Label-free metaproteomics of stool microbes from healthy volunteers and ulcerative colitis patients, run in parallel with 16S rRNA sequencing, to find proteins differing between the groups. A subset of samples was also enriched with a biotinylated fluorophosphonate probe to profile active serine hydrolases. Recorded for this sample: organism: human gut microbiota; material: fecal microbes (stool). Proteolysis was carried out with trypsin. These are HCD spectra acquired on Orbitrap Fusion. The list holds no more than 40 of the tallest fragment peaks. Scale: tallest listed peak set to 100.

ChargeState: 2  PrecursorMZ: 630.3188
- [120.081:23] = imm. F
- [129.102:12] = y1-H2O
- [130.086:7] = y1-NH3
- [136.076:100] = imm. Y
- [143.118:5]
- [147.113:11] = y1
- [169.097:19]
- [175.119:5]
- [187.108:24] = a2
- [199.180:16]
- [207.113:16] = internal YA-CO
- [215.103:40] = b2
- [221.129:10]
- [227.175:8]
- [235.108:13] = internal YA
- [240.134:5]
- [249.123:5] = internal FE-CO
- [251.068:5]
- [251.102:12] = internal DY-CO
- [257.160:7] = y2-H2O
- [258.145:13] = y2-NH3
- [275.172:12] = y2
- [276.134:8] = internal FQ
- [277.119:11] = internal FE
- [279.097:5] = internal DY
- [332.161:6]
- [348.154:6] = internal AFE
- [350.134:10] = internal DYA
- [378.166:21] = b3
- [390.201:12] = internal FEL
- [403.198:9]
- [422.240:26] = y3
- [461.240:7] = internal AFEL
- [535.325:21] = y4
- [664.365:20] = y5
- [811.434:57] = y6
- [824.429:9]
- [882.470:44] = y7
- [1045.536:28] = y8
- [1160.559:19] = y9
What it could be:
#1 VDYAFELFQK	firm, 99%
Mods: none
Chemical formula: C61H86N12O17
Monoisotopic mass: 1258.6234 Da
Mass error: -0.3 ppm
Explained intensity: 86%
Bonds covered: 9 of 9
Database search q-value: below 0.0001
Order taken from the database: none